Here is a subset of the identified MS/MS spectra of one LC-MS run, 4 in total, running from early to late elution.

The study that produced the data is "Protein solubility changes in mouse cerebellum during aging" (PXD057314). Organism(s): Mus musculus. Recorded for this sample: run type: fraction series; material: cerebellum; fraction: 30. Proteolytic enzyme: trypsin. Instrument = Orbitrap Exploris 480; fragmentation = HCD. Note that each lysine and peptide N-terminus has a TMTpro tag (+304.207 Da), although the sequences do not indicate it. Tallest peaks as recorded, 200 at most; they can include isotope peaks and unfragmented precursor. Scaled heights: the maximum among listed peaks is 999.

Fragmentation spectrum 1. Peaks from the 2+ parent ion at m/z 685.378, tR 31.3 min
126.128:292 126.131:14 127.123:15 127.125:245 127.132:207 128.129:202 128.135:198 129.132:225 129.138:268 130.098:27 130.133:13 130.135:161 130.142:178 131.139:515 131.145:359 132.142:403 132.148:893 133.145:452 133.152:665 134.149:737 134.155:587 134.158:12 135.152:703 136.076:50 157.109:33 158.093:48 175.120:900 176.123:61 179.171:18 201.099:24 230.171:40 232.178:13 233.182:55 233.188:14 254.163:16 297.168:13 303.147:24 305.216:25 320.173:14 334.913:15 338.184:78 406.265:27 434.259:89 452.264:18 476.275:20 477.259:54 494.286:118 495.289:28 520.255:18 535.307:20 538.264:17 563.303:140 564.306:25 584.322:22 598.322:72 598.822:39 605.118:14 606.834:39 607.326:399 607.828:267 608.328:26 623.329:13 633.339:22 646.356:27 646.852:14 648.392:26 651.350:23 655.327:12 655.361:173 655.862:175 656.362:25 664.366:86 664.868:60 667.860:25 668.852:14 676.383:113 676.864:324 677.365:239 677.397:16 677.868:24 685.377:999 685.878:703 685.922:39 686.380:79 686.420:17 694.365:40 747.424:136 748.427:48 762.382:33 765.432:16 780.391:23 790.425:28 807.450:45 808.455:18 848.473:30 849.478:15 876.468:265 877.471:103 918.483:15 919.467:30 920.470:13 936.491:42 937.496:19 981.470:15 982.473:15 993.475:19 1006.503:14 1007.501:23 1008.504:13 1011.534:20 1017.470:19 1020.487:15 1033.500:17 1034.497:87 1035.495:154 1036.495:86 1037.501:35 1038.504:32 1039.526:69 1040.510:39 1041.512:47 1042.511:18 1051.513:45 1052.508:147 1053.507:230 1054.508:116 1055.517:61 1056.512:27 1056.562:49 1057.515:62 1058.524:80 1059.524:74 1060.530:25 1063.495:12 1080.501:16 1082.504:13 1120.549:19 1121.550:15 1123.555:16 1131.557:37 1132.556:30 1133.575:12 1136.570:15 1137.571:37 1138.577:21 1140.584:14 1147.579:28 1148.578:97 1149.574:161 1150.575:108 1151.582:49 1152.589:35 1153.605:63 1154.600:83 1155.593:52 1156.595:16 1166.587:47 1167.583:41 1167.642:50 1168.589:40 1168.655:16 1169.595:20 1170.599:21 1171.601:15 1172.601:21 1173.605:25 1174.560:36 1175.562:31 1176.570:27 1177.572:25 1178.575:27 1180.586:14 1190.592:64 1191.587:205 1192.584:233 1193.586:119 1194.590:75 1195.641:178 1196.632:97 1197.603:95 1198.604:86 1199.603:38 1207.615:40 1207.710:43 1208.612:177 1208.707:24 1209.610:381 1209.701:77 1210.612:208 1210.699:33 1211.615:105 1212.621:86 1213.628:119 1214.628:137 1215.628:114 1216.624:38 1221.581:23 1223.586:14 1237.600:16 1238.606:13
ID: EEIAEYRR
Assignment confidence: confident, 99%
Close rivals: none found
Calculated monoisotopic mass: 1368.7322 Da; Intensity explained: 63%; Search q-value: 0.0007
What each peak is:
- y1 +R, 175.120
- y3 +YR, 494.286
- y4 +E, 623.329
- y5 +A, 694.365
- y6 +I, 807.450
- y7 +E, 936.491
- b1 +E, 434.259
- b2 +E, 563.303
- b3 +I, 676.383
- b4 +A, 747.424
- b5 +E, 876.468
- b6 +Y, 1039.526
- b7 +R, 1195.641
- b7 2+, 598.322
- y1-H2O, 157.109
- y1-NH3, 158.093
- y3-H2O, 476.275
- y3-NH3, 477.259
- y6-NH3, 790.425
- y7-H2O, 918.483
- y7-NH3, 919.467
- a1, 406.265
- a2, 535.307
- a3, 648.392
- a5, 848.473
- a6, 1011.534
- a7, 1167.642
- p-NH3 2+, 676.864
- p 2+, 685.377
- internal AEYR, 520.255
- Y immonium, 136.076
- whole tag, 305.216
- reporter ion, 126.128
- reporter ion, 126.131
- reporter ion, 127.123
- reporter ion, 127.125
- reporter ion, 127.132
- reporter ion, 128.129
- reporter ion, 128.135
- reporter ion, 129.132
- reporter ion, 129.138
- reporter ion, 130.133
- reporter ion, 130.135
- reporter ion, 130.142
- reporter ion, 131.139
- reporter ion, 131.145
- reporter ion, 132.142
- reporter ion, 132.148
- reporter ion, 133.145
- reporter ion, 133.152
- reporter ion, 134.149
- reporter ion, 134.155
- reporter ion, 134.158
- reporter ion, 135.152
- y1 iso1, 176.123
- y3 iso1, 495.289
- b2 iso1, 564.306
- b7 2+ iso1, 598.822
- p-NH3 2+ iso1, 677.365
- p-NH3 2+ iso2, 677.868
- p 2+ iso1, 685.878
- p 2+ iso2, 686.380
- b4 iso1, 748.427
- y6 iso1, 808.455
- a5 iso1, 849.478
- b5 iso1, 877.471
- y7-NH3 iso1, 920.470
- y7 iso1, 937.496
- a7 iso1, 1168.655

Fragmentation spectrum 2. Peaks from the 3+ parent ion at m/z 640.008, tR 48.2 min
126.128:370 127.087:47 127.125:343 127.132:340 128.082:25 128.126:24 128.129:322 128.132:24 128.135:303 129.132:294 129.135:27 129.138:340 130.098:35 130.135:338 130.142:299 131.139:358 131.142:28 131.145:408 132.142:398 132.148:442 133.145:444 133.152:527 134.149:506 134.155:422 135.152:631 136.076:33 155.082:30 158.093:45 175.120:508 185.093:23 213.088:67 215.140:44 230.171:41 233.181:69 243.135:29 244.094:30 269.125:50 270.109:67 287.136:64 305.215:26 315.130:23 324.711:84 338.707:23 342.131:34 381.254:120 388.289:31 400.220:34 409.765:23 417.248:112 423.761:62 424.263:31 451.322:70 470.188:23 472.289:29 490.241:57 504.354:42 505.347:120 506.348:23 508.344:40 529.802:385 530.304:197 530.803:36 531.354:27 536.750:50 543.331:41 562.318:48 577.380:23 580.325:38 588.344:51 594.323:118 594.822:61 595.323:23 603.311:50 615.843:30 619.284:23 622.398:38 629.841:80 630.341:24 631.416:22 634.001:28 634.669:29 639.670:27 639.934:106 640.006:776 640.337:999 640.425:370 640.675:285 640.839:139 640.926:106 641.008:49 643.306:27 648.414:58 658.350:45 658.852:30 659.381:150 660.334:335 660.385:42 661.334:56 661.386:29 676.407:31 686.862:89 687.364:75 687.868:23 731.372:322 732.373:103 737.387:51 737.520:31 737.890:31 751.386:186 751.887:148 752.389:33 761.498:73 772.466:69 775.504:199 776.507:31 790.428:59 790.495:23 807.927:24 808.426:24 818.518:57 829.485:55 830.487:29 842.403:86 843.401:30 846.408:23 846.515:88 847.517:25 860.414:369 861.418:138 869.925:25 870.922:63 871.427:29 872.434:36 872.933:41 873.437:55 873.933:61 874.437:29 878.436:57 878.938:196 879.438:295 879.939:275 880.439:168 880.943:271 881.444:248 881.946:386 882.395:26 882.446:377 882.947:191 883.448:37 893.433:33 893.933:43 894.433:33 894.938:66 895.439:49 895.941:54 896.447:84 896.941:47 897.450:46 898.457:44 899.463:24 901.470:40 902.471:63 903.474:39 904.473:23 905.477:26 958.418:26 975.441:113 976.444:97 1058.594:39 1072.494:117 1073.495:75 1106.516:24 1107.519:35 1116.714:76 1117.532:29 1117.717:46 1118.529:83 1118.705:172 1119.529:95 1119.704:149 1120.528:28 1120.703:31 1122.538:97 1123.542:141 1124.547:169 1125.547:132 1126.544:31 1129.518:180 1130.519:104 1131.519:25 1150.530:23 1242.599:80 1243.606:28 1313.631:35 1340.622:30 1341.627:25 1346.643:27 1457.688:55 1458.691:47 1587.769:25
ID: RGSALGPDEAGGELER
Assignment confidence: confident, 99%
Close rivals: none found
Calculated monoisotopic mass: 1916.9877 Da; Intensity explained: 68%; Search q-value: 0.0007
What each peak is:
- y1 +R, 175.120
- y3 +LE, 417.248
- y5 +GE, 603.311
- y6 +G, 660.334
- y7 +A, 731.372
- y8 +E, 860.414
- y9 +D, 975.441
- y10 +P, 1072.494
- y10 2+, 536.750
- y11 +G, 1129.518
- y12 +L, 1242.599
- y13 +A, 1313.631
- y15 +GS, 1457.688
- b4, 676.407
- b4 2+, 338.707
- b6 +LG, 846.515
- b6 2+, 423.761
- b7 2+ +P, 472.289
- b8 +D, 1058.594
- b8 2+, 529.802
- b9 2+ +E, 594.323
- b10 2+ +A, 629.841
- b11 2+ +G, 658.350
- b12 2+ +G, 686.862
- b13 2+ +E, 751.386
- b14 2+ +L, 807.927
- y1-NH3, 158.093
- y2-NH3, 287.136
- y3-NH3, 400.220
- y6-NH3, 643.306
- y8-H2O, 842.403
- y9-NH3, 958.418
- b3-NH3, 588.344
- b4-NH3, 659.381
- b5-NH3, 772.466
- b6-NH3, 829.485
- a3, 577.380
- a4, 648.414
- a6, 818.518
- p-H2O 3+, 634.001
- p 3+, 640.006
- internal GP-CO, 127.087
- internal GP, 155.082
- internal PD-CO, 185.093
- internal PD, 213.088
- internal EL-CO, 215.140
- internal EL, 243.135
- internal GGE, 244.094
- internal GPD, 270.109
- internal EAGG, 315.130
- internal PDE, 342.131
- internal PDEAG, 470.188
- whole tag, 305.215
- reporter ion, 126.128
- reporter ion, 127.125
- reporter ion, 127.132
- reporter ion, 128.126
- reporter ion, 128.129
- reporter ion, 128.132
- reporter ion, 128.135
- reporter ion, 129.132
- reporter ion, 129.135
- reporter ion, 129.138
- reporter ion, 130.135
- reporter ion, 130.142
- reporter ion, 131.139
- reporter ion, 131.142
- reporter ion, 131.145
- reporter ion, 132.142
- reporter ion, 132.148
- reporter ion, 133.145
- reporter ion, 133.152
- reporter ion, 134.149
- reporter ion, 134.155
- reporter ion, 135.152
- b6 2+ iso1, 424.263
- b8 2+ iso1, 530.304
- b8 2+ iso2, 530.803
- b9 2+ iso1, 594.822
- b9 2+ iso2, 595.323
- b10 2+ iso1, 630.341
- p 3+ iso1, 640.337
- p 3+ iso2, 640.675
- p 3+ iso3, 641.008
- b11 2+ iso1, 658.852
- b4-NH3 iso1, 660.385
- y6 iso1, 661.334
- b4-NH3 iso2, 661.386
- b12 2+ iso1, 687.364
- b12 2+ iso2, 687.868
- y7 iso1, 732.373
- b13 2+ iso1, 751.887
- b13 2+ iso2, 752.389
- b14 2+ iso1, 808.426
- b6-NH3 iso1, 830.487
- y8-H2O iso1, 843.401
- b6 iso1, 847.517
- y8 iso1, 861.418
- y9 iso1, 976.444
- y10 iso1, 1073.495
- y11 iso1, 1130.519
- y11 iso2, 1131.519
- y12 iso1, 1243.606
- y15 iso1, 1458.691

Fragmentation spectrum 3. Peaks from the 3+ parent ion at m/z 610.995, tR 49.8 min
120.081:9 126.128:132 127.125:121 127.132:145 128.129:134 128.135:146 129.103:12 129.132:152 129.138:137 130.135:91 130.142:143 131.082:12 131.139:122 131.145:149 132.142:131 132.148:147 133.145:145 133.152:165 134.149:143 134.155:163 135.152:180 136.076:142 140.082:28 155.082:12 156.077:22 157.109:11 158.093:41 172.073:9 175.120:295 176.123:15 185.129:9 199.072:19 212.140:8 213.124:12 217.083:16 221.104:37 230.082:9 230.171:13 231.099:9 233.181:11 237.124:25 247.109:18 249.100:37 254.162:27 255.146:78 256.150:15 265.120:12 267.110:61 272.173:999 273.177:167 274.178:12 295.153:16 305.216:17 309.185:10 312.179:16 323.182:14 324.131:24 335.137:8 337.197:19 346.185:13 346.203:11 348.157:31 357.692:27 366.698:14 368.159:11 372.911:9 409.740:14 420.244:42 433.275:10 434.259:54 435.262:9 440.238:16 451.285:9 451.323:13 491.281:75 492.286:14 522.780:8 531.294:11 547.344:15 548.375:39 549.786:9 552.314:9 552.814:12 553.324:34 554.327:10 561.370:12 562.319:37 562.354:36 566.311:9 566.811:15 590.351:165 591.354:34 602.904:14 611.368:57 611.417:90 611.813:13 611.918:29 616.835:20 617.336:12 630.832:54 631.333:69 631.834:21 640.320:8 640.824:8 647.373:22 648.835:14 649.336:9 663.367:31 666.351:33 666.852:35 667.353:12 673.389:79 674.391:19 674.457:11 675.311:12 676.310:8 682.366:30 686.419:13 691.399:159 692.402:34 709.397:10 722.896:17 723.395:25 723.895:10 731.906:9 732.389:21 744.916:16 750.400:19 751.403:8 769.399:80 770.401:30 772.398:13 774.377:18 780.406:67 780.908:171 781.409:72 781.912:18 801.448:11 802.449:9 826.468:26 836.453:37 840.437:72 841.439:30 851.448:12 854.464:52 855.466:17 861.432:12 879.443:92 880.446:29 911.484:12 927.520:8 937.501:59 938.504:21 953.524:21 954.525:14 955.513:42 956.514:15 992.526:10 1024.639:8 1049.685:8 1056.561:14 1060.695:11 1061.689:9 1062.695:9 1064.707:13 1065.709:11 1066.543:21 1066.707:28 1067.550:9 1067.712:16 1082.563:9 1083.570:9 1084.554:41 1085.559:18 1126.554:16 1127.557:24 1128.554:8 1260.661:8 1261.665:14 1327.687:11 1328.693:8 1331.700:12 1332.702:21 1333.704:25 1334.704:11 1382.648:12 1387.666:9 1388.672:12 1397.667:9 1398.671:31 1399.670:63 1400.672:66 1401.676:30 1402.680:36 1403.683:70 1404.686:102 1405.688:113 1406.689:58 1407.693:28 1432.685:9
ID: ELRDQNAEALDPR
Assignment confidence: confident, 99%
Close rivals: none found
Calculated monoisotopic mass: 1829.9556 Da; Intensity explained: 53%; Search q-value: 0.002
What each peak is:
- y1 +R, 175.120
- y2 +P, 272.173
- b1 +E, 434.259
- b2 +L, 547.344
- b4 2+ +RD, 409.740
- b7 2+ +QNA, 566.311
- b8 +E, 1260.661
- b8 2+, 630.832
- b9 +A, 1331.700
- b9 2+, 666.351
- b10 2+ +L, 722.896
- b11 2+ +D, 780.406
- y1-H2O, 157.109
- y1-NH3, 158.093
- y2-H2O, 254.162
- y2-NH3, 255.146
- b3-NH3, 686.419
- b4-NH3, 801.448
- whole tag, 305.216
- reporter ion, 126.128
- reporter ion, 127.125
- reporter ion, 127.132
- reporter ion, 128.129
- reporter ion, 128.135
- reporter ion, 129.132
- reporter ion, 129.138
- reporter ion, 130.135
- reporter ion, 130.142
- reporter ion, 131.139
- reporter ion, 131.145
- reporter ion, 132.142
- reporter ion, 132.148
- reporter ion, 133.145
- reporter ion, 133.152
- reporter ion, 134.149
- reporter ion, 134.155
- reporter ion, 135.152
- y1 iso1, 176.123
- y2-NH3 iso1, 256.150
- y2 iso1, 273.177
- y2 iso2, 274.178
- b1 iso1, 435.262
- b8 2+ iso1, 631.333
- b8 2+ iso2, 631.834
- b9 2+ iso1, 666.852
- b9 2+ iso2, 667.353
- b10 2+ iso1, 723.395
- b10 2+ iso2, 723.895
- b4-NH3 iso1, 802.449
Likely co-fragmented peptide: EQTSELASELQHR (3+, m/z 611.32): y2 312.179, y3 440.238, y4 553.324, b2 562.319, b3 663.367, y5 682.366, b4 750.400, y6 769.399, y7 840.437, b5 879.443, y8 953.524, b6 992.526, y9 1082.563

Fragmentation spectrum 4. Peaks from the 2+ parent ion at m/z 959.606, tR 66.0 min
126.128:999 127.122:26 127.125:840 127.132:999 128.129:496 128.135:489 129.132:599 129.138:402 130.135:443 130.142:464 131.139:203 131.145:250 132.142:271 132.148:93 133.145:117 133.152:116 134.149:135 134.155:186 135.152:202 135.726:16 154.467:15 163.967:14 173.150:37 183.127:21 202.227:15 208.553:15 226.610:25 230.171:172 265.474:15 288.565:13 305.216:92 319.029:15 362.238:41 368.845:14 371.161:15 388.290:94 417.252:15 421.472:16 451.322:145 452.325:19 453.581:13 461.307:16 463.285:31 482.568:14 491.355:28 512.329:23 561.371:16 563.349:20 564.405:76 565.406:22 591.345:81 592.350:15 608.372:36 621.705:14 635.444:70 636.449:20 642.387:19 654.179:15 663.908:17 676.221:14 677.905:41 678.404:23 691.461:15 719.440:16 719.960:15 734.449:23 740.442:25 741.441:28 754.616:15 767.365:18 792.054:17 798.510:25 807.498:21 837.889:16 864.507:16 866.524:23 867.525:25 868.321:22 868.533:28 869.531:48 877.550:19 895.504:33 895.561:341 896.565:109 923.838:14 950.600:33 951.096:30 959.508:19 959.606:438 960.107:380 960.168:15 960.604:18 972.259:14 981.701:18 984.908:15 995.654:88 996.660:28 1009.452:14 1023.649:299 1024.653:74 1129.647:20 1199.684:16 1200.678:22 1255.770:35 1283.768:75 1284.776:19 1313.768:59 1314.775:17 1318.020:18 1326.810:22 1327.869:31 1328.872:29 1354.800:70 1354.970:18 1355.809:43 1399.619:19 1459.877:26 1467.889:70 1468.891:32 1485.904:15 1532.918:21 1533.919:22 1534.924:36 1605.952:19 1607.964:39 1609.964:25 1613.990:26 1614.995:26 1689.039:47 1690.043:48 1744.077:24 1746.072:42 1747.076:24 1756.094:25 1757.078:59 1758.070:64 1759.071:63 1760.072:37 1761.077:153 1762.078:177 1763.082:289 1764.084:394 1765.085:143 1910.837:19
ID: GTQKPYALK
Assignment confidence: confident, 99%
Close rivals: none found
Calculated monoisotopic mass: 1917.1869 Da; Intensity explained: 76%; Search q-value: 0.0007
What each peak is:
- y1 +K, 451.322
- y2 +L, 564.405
- y3 +A, 635.444
- y4 +Y, 798.510
- y5 +P, 895.561
- y6 +K, 1327.869
- b1 +G, 362.238
- b2 +T, 463.285
- b3 +Q, 591.345
- b4 +K, 1023.649
- b4 2+, 512.329
- b6 +PY, 1283.768
- b6 2+, 642.387
- b7 +A, 1354.800
- b7 2+, 677.905
- b8 +L, 1467.889
- b8 2+, 734.449
- a3, 563.349
- a4, 995.654
- a6, 1255.770
- a7, 1326.810
- p-H2O 2+, 950.600
- p 2+, 959.606
- whole tag, 305.216
- reporter ion, 126.128
- reporter ion, 127.122
- reporter ion, 127.125
- reporter ion, 127.132
- reporter ion, 128.129
- reporter ion, 128.135
- reporter ion, 129.132
- reporter ion, 129.138
- reporter ion, 130.135
- reporter ion, 130.142
- reporter ion, 131.139
- reporter ion, 131.145
- reporter ion, 132.142
- reporter ion, 132.148
- reporter ion, 133.145
- reporter ion, 133.152
- reporter ion, 134.149
- reporter ion, 134.155
- reporter ion, 135.152
- y1 iso1, 452.325
- y2 iso1, 565.406
- b3 iso1, 592.350
- y3 iso1, 636.449
- b7 2+ iso1, 678.404
- y5 iso1, 896.565
- p-H2O 2+ iso1, 951.096
- p 2+ iso1, 960.107
- p 2+ iso2, 960.604
- a4 iso1, 996.660
- b4 iso1, 1024.653
- b6 iso1, 1284.776
- y6 iso1, 1328.872
- b7 iso1, 1355.809
- b8 iso1, 1468.891